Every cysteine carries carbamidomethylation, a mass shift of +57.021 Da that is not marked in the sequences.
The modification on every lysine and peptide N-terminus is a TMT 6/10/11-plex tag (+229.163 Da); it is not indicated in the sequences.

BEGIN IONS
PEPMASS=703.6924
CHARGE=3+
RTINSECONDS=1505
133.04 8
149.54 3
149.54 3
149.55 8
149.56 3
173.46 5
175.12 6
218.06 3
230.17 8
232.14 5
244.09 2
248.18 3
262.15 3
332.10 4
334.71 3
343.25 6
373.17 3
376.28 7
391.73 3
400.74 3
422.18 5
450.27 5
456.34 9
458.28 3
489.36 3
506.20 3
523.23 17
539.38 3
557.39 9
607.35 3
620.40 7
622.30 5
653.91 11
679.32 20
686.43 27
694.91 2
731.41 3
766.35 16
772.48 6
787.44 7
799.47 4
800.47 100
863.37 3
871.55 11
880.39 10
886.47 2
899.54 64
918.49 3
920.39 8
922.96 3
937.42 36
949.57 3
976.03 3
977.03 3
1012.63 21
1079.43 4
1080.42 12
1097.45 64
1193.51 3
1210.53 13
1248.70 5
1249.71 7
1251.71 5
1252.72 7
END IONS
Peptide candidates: {"ILTENVICGNSGVTCSR": "99%"}
Modified residues: only the fixed ones; Chemical formula: C83[13C]4H150N25[15N]O30S2; Precursor mass error: -0.2 ppm; Matched intensity: 79%; Protein match: Mucin-6 (MUC6, Q6W4X9); Residues: 910-926; Taxon: Homo sapiens; Measured neutral mass: 2108.055 Da
Peak assignments: 175.12 -> y1, 262.15 -> y2, 422.18 -> y3, 523.23 -> y4, 622.30 -> y5, 679.32 -> y6, 766.35 -> y7, 880.39 -> y8, 937.42 -> y9, 1097.45 -> y10, 1210.53 -> y11, 343.25 -> b1, 456.34 -> b2, 557.39 -> b3, 686.43 -> b4, 800.47 -> b5, 899.54 -> b6, 1012.63 -> b7, 506.20 -> y4-NH3, 863.37 -> y8-NH3, 920.39 -> y9-NH3, 1079.43 -> y10-H2O, 1080.42 -> y10-NH3, 1193.51 -> y11-NH3, 539.38 -> b3-H2O, 772.48 -> a5, 871.55 -> a6, 218.06 -> int. CG, 244.09 -> int. EN, 332.10 -> int. CGN, 133.04 -> imm. C(cam), 230.17 -> tag ion

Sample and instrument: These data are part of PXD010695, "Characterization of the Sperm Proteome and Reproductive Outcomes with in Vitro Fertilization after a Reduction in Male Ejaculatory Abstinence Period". The sample derives from Homo sapiens. The sample: material: sperm from semen; clinical group: normal. Proteolytic enzyme: trypsin. Instrument used: Orbitrap Fusion. Fragmentation used: HCD.